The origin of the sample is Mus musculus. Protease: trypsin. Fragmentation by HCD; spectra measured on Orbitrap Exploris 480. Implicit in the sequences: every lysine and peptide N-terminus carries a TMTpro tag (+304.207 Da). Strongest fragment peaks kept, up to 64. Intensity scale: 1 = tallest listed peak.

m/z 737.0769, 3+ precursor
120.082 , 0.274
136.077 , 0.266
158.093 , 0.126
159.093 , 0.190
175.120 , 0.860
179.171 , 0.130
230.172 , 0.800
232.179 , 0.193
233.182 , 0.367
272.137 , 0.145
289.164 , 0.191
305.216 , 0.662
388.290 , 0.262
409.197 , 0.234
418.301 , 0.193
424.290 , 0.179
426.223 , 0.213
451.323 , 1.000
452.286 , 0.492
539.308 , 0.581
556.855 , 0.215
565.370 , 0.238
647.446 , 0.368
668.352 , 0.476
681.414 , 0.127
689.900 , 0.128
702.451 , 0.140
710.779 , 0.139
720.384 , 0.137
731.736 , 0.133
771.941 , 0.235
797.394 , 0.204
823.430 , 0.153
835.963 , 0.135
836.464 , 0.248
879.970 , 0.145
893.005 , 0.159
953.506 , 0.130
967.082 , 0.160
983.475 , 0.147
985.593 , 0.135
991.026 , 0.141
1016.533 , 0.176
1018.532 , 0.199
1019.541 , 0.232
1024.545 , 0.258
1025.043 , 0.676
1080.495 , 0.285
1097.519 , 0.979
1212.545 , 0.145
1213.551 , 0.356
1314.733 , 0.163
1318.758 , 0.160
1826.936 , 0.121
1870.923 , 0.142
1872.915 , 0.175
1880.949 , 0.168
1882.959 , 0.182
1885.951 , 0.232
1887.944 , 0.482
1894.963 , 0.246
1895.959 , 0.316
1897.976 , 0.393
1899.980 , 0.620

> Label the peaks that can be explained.
175.120 -> y1 +R, 289.164 -> y2 +N, 426.223 -> y3 +H, 539.308 -> y4 +L, 668.352 -> y5 +E, 797.394 -> y6 +E, 983.475 -> y7 +W, 1097.519 -> y8 +N, 1212.545 -> y9 +D, 452.286 -> b1 +F, 565.370 -> b2 +I, 556.855 -> b4 2+ +KD, 835.963 -> b8 2+, 158.093 -> y1-NH3, 272.137 -> y2-NH3, 409.197 -> y3-NH3, 1080.495 -> y8-NH3, 424.290 -> a1, 120.082 -> immonium F, 159.093 -> immonium W, 305.216 -> intact tag, 836.464 -> b8 2+ M+1

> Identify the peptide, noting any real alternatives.
1. FIKDNWEELHNR | 99%

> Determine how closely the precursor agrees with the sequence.
The error is +6.9 ppm, given a calculated m/z of 737.0718.

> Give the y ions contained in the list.
y1, y2, y3, y4, y5, y6, y7, y8 and y9.